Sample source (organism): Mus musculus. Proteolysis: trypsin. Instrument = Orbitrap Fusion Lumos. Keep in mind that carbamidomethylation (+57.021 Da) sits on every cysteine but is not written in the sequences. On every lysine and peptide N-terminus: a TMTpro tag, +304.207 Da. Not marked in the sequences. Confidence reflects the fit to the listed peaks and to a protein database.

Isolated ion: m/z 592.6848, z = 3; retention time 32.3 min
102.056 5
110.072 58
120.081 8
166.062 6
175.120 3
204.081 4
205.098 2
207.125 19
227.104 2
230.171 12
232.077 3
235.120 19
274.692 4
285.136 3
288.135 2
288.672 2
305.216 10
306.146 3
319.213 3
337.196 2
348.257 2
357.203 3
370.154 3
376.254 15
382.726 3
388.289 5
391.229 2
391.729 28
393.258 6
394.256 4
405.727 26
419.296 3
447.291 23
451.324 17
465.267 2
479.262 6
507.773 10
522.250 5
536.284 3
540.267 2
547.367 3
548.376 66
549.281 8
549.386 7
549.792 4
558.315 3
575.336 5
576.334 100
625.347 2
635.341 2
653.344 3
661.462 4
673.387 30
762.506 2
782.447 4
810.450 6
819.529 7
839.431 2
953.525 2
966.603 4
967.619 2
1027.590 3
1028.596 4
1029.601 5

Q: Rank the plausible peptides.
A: {"AAEPHFGTLPK": "99%"}

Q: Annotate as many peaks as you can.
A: 102.056 (Imm-E); 110.072 (Imm-H); 120.081 (Imm-F); 205.098 (internal FG); 207.125 (internal PH-CO); 227.104 (internal EP); 235.120 (internal PH); 274.692 (y2²⁺); 285.136 (internal HF); 288.135 (internal FGT-H2O); 305.216 (cleaved tag); 306.146 (internal FGT); 348.257 (a1); 376.254 (b1); 405.727 (b5²⁺); 419.296 (a2); 447.291 (b2); 451.324 (y1); 479.262 (b6²⁺); 507.773 (b7²⁺); 548.376 (y2); 576.334 (b3); 653.344 (internal PHFGTL); 661.462 (y3); 673.387 (b4); 762.506 (y4); 782.447 (a5); 810.450 (b5); 819.529 (y5); 966.603 (y6)

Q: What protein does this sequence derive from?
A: Kinase suppressor of Ras 1 (Ksr1, Q61097), residues 404 to 414.